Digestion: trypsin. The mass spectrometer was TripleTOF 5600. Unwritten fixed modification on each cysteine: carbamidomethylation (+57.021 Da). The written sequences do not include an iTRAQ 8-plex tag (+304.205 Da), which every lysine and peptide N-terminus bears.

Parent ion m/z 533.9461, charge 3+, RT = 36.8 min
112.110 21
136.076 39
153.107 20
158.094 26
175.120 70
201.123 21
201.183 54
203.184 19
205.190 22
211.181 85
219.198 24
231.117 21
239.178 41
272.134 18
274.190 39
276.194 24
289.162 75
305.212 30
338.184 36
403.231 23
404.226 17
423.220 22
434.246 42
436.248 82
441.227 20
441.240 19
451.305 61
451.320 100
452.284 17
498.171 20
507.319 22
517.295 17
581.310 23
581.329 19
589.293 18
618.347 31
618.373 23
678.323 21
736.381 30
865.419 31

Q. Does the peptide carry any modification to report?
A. No, nothing to report.

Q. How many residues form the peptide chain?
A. 11 residues.

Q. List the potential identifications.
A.
#1 MVTVEFADEVR: 0.99

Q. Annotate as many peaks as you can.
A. y1-NH3 (158.09) | y1 (175.12) | y2 (274.19) | intact tag (305.21) | y3 (403.23) | b1 (436.25) | a2 (507.32) | y5 (589.29) | b3-H2O (618.35) | y7 (865.42)

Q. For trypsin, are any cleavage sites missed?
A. Count: 0.